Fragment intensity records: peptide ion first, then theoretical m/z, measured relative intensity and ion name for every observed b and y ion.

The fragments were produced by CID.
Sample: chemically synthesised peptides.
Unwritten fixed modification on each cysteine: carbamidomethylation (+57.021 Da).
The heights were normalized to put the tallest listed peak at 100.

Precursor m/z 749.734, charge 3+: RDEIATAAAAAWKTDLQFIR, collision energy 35
272.135, 4 = b2+
288.203, 3 = y2+
343.677, 2 = b6++
379.196, 8 = b7++
401.178, 7 = b3+
414.714, 31 = b8++
435.271, 7 = y3+
450.233, 21 = b9++
485.751, 16 = b10++
510.795, 12 = y8++
514.262, 5 = b4+
521.270, 3 = b11++
563.330, 10 = y4+
585.299, 6 = b5+
603.835, 16 = y9++
614.309, 15 = b12++
639.354, 15 = y10++
674.872, 12 = y11++
676.414, 43 = y5+
678.357, 13 = b13++
686.347, 19 = b6+
710.391, 9 = y12++
728.881, 22 = b14++
757.384, 13 = b7+
781.428, 3 = y14++
786.394, 35 = b15++
791.441, 25 = y6+
828.421, 24 = b8+
831.952, 7 = y15++
842.936, 6 = b16++
867.470, 5 = y16++
892.489, 100 = y7+
899.458, 24 = b9+
906.966, 5 = b17++
924.012, 7 = y17++
970.495, 26 = b10+
980.500, 6 = b18++
988.534, 10 = y18++
1020.584, 44 = y8+
1037.042, 10 = b19++
1041.532, 60 = b11+
1046.047, 5 = y19++
1206.663, 23 = y9+
1227.612, 32 = b12+
1277.700, 9 = y10+
1348.737, 4 = y11+
1419.774, 1 = y12+

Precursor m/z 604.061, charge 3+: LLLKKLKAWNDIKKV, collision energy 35
227.175, 13 = b2+
234.681, 3 = b4++
244.184, 3 = y4++
246.181, 21 = y2+
298.728, 2 = b5++
301.697, 3 = y5++
340.259, 6 = b3+
355.270, 15 = b6++
358.719, 3 = y6++
374.276, 5 = y3+
419.318, 21 = b7++
451.758, 6 = y7++
454.836, 6 = b8++
468.354, 10 = b4+
487.360, 89 = y4+
547.876, 16 = b9++
551.324, 16 = y9++
596.449, 31 = b5+
662.411, 56 = b11++
671.914, 27 = y11++
709.533, 10 = b6+
716.430, 11 = y6+
718.953, 56 = b12++
735.961, 26 = y12++
783.000, 100 = b13++
792.503, 73 = y13++
837.628, 11 = b7+
847.048, 13 = b14++
849.045, 8 = y14++
902.509, 6 = y7+
908.666, 3 = b8+
973.547, 6 = y8+
1101.641, 2 = y9+
1436.899, 3 = b12+

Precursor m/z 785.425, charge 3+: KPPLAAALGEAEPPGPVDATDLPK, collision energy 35
357.250, 2 = y3+
510.298, 1 = b11++
555.295, 2 = y11++
574.819, 6 = b12++
603.822, 100 = y12++
623.346, 7 = b13++
668.343, 2 = y13++
700.383, 3 = b15++
759.388, 1 = y7+
762.487, 2 = b8+
891.475, 2 = b19++
948.551, 2 = b10+
955.509, 3 = y9+
999.513, 2 = b21++
1012.531, 2 = y10+
1019.588, 4 = b11+
1056.055, 4 = b22++
1109.584, 7 = y11+
1148.631, 54 = b12+
1206.636, 19 = y12+

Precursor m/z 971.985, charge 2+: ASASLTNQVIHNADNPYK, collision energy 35
310.176, 3 = y2+
407.229, 28 = y3+
521.272, 65 = y4+
531.277, 2 = b6+
561.799, 2 = b11++
636.299, 10 = y5+
645.320, 1 = b7+
649.828, 3 = y11++
654.339, 2 = b13++
706.849, 4 = y12++
707.336, 20 = y6+
711.852, 2 = b14++
757.373, 15 = y13++
768.874, 8 = b15++
773.379, 7 = b8+
813.915, 13 = y14++
817.400, 6 = b16++
821.379, 49 = y7+
857.431, 24 = y15++
872.447, 12 = b9+
892.950, 13 = y16++
898.932, 3 = b17++
936.466, 10 = y17++
958.438, 88 = y8+
985.531, 6 = b10+
1071.522, 75 = y9+
1122.590, 36 = b11+
1170.590, 31 = y10+
1236.633, 17 = b12+
1298.649, 15 = y11+
1307.670, 18 = b13+
1412.692, 25 = y12+
1422.697, 100 = b14+
1513.739, 20 = y13+
1536.740, 41 = b15+
1626.823, 3 = y14+
1713.855, 2 = y15+
1796.856, 3 = b17+

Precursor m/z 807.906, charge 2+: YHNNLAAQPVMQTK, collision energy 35
248.160, 8 = y2+
301.130, 32 = b2+
376.219, 8 = y3+
415.172, 10 = b3+
416.223, 7 = y7++
456.720, 5 = b8++
487.260, 5 = y9++
505.246, 3 = b9++
507.260, 18 = y4+
529.215, 13 = b4+
543.802, 23 = y10++
554.780, 2 = b10++
606.328, 7 = y5+
620.301, 10 = b11++
642.299, 55 = b5+
657.845, 32 = y12++
684.330, 3 = b12++
703.381, 100 = y6+
713.337, 33 = b6+
726.375, 33 = y13++
734.854, 12 = b13++
784.374, 38 = b7+
831.439, 17 = y7+
902.476, 47 = y8+
912.432, 70 = b8+
973.514, 75 = y9+
1009.485, 3 = b9+
1086.598, 12 = y10+
1108.553, 20 = b10+
1200.641, 17 = y11+
1239.594, 8 = b11+
1314.683, 53 = y12+
1367.652, 12 = b12+
1468.700, 3 = b13+

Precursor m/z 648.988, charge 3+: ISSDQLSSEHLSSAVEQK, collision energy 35
201.123, 4 = b2+
275.171, 1 = y2+
403.182, 3 = b4+
499.767, 3 = y9++
503.282, 1 = y4+
531.241, 2 = b5+
542.749, 3 = b10++
564.288, 2 = y10++
574.320, 1 = y5+
599.291, 5 = b11++
607.804, 8 = y11++
661.352, 2 = y6+
707.862, 16 = y13++
748.384, 5 = y7+
771.892, 10 = y14++
835.897, 8 = b16++
861.468, 2 = y8+
872.921, 100 = y16++
899.926, 3 = b17++
916.437, 57 = y17++